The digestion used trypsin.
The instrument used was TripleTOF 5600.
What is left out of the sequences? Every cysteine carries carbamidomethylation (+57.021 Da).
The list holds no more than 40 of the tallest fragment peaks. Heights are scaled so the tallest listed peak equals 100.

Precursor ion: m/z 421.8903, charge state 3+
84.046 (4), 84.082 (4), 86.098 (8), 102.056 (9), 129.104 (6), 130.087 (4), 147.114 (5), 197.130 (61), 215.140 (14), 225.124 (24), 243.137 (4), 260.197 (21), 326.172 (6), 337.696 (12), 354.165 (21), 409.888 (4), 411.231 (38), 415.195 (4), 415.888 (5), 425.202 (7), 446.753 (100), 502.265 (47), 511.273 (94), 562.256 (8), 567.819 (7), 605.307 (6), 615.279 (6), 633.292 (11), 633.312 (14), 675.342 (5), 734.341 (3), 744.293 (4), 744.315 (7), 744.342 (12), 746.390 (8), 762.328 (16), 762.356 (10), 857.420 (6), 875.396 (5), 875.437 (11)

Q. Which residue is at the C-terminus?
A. K, lysine.

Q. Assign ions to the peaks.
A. 147.11 -> y1, 260.20 -> y2, 337.70 -> y5++, 411.23 -> y6++, 446.75 -> y7++, 511.27 -> y8++, 567.82 -> y9++, 243.14 -> b2, 746.39 -> b6, 875.44 -> b7, 129.10 -> y1-H2O, 130.09 -> y1-NH3, 502.27 -> y8-H2O++, 225.12 -> b2-H2O, 354.17 -> b3-H2O, 425.20 -> b4-H2O, 857.42 -> b7-H2O, 102.06 -> a1, 215.14 -> a2, 415.89 -> precursor-H2O+++, 415.20 -> int REE, 84.05 -> imm(E-H2O), 84.08 -> imm(K-NH3), 86.10 -> imm(L/I)

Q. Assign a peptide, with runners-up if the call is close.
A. ELEAFREELK
Conf.: 0.99
Alternative assignments: none close

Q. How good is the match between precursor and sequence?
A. Using the theoretical m/z of 421.8908, one obtains an error of -1.3 ppm.

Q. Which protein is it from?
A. Alpha-2-macroglobulin receptor-associated protein (LRPAP1, P30533), residues 273 to 282.

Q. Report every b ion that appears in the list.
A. b2, b6 and b7.